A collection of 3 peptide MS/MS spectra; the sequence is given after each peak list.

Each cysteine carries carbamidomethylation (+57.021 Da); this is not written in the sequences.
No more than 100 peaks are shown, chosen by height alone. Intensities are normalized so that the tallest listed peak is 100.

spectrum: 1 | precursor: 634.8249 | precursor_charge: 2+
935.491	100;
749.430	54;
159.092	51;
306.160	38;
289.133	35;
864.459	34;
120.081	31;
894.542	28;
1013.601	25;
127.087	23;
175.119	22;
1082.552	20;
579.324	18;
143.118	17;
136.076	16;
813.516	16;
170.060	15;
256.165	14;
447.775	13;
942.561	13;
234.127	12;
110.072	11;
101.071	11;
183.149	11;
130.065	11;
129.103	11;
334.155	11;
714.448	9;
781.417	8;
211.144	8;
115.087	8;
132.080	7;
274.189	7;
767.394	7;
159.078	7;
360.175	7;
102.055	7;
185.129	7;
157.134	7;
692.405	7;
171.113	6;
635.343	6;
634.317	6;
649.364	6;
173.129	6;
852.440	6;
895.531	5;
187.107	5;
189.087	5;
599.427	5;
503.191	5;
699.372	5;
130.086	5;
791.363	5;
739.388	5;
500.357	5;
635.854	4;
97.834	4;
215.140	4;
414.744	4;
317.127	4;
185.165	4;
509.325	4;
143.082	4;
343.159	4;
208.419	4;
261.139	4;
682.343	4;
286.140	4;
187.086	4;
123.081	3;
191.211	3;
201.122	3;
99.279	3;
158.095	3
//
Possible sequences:
- WFADGLIQYR 99%
Mods: none; Bond coverage: 7 of 9; Measured neutral mass: 1267.635 Da; Order not shown by the fragments: I7-Y9
Peaks accounted for: 101.07 = immonium Q; 120.08 = immonium F; 136.08 = immonium Y; 143.12 = int(GL-CO); 158.10 = y1-NH3+; 159.09 = immonium W; 171.11 = int(GL); 175.12 = y1+; 286.14 = int(DGL); 306.16 = a2+; 334.16 = b2+; 579.32 = y4+; 692.41 = y5+; 749.43 = y6+; 864.46 = y7+; 935.49 = y8+; 1082.55 = y9+

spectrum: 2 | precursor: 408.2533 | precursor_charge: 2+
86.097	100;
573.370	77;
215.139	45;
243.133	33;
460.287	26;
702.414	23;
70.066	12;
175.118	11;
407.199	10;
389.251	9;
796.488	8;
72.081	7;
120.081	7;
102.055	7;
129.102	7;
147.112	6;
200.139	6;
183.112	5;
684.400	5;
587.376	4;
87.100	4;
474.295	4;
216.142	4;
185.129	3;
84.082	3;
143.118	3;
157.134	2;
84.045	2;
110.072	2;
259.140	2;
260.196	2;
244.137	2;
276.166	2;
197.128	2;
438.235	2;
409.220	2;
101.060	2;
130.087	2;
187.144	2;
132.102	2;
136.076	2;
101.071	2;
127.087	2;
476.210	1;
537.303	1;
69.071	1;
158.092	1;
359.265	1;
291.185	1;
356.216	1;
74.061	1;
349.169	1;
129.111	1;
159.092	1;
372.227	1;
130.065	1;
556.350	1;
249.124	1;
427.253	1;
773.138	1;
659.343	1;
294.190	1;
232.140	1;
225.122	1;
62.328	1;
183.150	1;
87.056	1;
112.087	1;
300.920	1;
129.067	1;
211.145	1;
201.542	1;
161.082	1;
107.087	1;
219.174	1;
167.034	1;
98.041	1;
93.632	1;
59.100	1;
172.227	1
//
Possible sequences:
- LELALTR 99%
Mods: none; Bond coverage: 6 of 6; Protein's organism: Pseudomonas aeruginosa; Measured neutral mass: 814.492 Da; Order not shown by the fragments: none
Peaks accounted for: 74.06 = immonium T; 84.05 = immonium E-H2O; 86.10 = immonium L/I; 87.10 = immonium L/I M+1; 102.06 = immonium E; 112.09 = immonium R-NH3; 129.11 = immonium R; 157.13 = int(LA-CO); 158.09 = y1-NH3+; 175.12 = y1+; 185.13 = int(LA); 215.14 = a2+; 216.14 = a2+ M+1; 225.12 = b2-H2O+; 243.13 = b2+; 244.14 = b2+ M+1; 259.14 = y2-NH3+; 276.17 = y2+; 356.22 = b3+; 372.23 = y3-NH3+; 389.25 = y3+; 427.25 = b4+; 460.29 = y4+; 573.37 = y5+; 684.40 = y6-H2O+; 702.41 = y6+

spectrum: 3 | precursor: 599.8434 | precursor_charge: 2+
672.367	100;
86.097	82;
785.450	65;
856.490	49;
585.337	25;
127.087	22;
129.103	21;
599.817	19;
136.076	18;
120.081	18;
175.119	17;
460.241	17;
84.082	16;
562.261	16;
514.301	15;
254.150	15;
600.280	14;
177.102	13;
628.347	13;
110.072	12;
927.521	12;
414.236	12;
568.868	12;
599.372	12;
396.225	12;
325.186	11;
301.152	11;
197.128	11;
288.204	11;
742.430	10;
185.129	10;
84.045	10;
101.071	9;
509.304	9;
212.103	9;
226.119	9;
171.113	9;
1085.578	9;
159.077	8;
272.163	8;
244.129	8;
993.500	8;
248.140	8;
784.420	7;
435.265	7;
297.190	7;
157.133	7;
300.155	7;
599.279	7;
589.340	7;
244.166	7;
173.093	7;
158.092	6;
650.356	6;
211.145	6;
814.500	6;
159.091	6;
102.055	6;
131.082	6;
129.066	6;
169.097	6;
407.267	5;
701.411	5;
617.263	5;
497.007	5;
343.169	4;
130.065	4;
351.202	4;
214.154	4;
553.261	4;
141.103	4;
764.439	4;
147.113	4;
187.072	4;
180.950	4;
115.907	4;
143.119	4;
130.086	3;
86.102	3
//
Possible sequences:
- LGTAAISAPELR 99%
Mods: none; Bond coverage: 9 of 11; Protein's organism: Pseudomonas aeruginosa; Measured neutral mass: 1197.672 Da; Order not shown by the fragments: L1-G2, P9-E10
Peaks accounted for: 84.05 = immonium E-H2O; 86.10 = immonium L/I; 102.06 = immonium E; 131.08 = int(GT-CO); 141.10 = int(AP-CO); 143.12 = a2+; 157.13 = int(AI-CO); 158.09 = y1-NH3+; 159.08 = int(GT); 169.10 = int(AP); 171.11 = b2+; 173.09 = int(TA); 175.12 = y1+; 185.13 = int(AI); 226.12 = int(TAA-H2O); 244.13 = int(TAA); 244.17 = a3+; 254.15 = b3-H2O+; 272.16 = b3+; 288.20 = y2+; 301.15 = int(GTAA); 325.19 = b4-H2O+; 396.23 = b5-H2O+; 414.24 = b5+; 509.30 = b6-H2O+; 514.30 = y4+; 585.34 = y5+; 672.37 = y6+; 764.44 = b9-H2O+; 785.45 = y7+; 856.49 = y8+; 927.52 = y9+

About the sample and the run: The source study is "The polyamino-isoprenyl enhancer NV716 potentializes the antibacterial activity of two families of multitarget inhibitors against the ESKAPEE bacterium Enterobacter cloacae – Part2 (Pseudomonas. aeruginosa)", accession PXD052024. The analysed material came from Pseudomonas aeruginosa BWHPSA046. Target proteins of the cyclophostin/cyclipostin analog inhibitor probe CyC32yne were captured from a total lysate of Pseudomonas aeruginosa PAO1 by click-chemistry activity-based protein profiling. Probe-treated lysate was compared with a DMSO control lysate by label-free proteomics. Proteolysis: trypsin. Instrument | Q Exactive Plus. The peak lists were processed by MaxQuant, which moves fragments of known charge to their 1+ m/z.